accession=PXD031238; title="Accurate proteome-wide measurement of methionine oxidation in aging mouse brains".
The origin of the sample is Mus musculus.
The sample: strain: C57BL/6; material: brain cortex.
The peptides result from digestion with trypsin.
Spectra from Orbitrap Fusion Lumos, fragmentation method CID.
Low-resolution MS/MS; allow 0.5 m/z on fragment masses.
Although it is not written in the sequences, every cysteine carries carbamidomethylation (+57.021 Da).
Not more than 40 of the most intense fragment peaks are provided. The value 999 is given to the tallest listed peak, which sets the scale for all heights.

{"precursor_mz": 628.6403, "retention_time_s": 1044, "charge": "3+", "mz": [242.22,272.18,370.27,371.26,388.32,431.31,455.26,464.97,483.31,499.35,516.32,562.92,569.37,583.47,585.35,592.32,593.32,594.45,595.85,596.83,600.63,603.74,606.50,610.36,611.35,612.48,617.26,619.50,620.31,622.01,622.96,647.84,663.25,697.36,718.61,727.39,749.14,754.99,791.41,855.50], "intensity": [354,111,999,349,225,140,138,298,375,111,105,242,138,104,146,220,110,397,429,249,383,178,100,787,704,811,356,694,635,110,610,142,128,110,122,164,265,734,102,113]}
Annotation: 431.31 [y4], 594.45 [y12++], 272.18 [b2 +RD], 569.37 [b5 +SPL], 697.36 [b6 +Q], 562.92 [b11++], 663.25 [b13++ +NS], 727.39 [b14++ +Q], 791.41 [b16++ +AG], 855.50 [b17++ or y17-H2O++], 622.96 [prec-H2O+++]
ID: RDSPLQGGGQQNSQAGQR 0.99
Mods: none | Chemical formula: C73H122N30O29 | Theoretical neutral mass: 1882.8994 Da | Precursor mass error: -0.2 ppm | Bonds covered: 7 of 17 | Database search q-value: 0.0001 | Measured neutral mass: 1882.899 Da